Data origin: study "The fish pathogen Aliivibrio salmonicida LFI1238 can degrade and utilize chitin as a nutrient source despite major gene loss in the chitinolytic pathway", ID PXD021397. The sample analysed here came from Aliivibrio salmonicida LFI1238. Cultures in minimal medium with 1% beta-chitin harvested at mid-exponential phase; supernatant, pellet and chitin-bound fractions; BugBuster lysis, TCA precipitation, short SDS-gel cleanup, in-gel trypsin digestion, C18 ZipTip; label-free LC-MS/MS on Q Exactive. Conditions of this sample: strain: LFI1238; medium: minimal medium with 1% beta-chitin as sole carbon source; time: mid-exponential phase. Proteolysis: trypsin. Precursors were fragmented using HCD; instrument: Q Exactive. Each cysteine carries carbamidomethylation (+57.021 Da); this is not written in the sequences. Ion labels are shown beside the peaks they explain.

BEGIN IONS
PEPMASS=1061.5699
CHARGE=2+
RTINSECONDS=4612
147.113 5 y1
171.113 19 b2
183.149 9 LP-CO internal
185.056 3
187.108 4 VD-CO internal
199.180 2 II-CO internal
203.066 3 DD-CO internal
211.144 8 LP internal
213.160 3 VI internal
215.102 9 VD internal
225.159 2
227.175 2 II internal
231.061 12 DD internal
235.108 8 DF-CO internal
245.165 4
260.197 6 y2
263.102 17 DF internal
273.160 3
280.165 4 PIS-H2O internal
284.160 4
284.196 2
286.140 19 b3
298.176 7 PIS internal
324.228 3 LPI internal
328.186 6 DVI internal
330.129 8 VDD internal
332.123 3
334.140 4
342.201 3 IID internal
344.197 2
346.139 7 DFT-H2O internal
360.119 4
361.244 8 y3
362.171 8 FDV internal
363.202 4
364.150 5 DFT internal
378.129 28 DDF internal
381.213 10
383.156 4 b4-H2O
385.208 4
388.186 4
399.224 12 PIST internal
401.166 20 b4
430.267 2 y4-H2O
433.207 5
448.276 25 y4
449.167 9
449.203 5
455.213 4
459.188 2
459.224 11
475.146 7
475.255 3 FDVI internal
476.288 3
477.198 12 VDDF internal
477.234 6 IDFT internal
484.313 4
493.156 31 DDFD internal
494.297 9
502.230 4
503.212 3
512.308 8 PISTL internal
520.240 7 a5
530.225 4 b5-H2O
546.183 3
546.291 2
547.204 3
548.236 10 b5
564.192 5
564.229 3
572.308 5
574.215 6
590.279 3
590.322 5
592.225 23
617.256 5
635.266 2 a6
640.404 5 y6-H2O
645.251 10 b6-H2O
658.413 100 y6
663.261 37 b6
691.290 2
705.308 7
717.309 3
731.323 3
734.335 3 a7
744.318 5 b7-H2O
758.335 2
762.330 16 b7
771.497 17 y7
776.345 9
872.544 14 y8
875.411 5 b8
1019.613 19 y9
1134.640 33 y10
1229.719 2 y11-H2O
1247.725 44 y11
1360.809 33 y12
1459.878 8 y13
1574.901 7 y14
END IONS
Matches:
  AVDDFDVIIDFTLPISTLK 0.99
Elemental formula: C99H156N20O31
Calculated monoisotopic mass: 2121.1245 Da
Precursor error: +0.3 ppm
Matched intensity: 77%
Bond coverage: 16 of 18
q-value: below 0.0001
Neutral mass: 2121.125 Da
Residues whose order the peaks leave open: A1-V2, P14-I15